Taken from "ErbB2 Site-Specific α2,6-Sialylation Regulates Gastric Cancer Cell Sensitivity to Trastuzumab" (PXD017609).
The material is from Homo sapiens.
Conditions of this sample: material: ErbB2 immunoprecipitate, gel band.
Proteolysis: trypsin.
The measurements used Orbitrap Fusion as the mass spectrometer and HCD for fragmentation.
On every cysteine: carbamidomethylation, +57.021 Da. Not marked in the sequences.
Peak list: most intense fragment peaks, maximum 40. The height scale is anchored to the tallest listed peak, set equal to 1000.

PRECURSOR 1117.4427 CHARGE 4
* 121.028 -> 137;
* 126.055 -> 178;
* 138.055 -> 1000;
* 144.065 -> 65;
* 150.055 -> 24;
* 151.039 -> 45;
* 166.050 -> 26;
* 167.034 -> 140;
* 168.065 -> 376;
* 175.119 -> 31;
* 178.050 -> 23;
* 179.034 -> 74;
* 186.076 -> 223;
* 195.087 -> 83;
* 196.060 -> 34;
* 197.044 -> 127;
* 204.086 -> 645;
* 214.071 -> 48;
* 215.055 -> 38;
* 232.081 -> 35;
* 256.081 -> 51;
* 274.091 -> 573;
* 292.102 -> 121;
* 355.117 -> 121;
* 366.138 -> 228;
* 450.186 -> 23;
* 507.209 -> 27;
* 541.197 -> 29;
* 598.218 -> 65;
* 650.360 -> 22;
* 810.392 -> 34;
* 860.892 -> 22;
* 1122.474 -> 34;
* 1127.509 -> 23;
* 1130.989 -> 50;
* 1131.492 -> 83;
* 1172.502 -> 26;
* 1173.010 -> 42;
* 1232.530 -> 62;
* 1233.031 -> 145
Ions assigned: 175.119 [y1] | 650.360 [y5] | 810.392 [y6] | 860.892 [y15²⁺] | 195.087 [b2] | 355.117 [b3] | 541.197 [b4] | 598.218 [b5] | 138.055 [oxonium HexNAc fragment] | 144.065 [oxonium HexNAc fragment] | 168.065 [oxonium HexNAc-2H2O] | 186.076 [oxonium HexNAc-H2O] | 204.086 [oxonium HexNAc] | 274.091 [oxonium NeuAc-H2O] | 292.102 [oxonium NeuAc] | 366.138 [oxonium HexHexNAc] | 1130.989 [Y0²⁺] | 1232.530 [Y1²⁺] | 1131.492 [Y0²⁺ isotope] | 1233.031 [Y1²⁺ isotope]
Possible sequences: {"GHCWGPGPTQCVN[+2204.7724]CSQFLR as its M+1 isotope": "high"}
Calculated monoisotopic mass: 4464.7449 Da | Share of listed intensity explained: 77% | Protein: Receptor tyrosine-protein kinase erbB-2 (ERBB2, P04626) | Position in protein: 518-536 | Species: Homo sapiens | Measured neutral mass: 4465.742 Da (M+1 peak)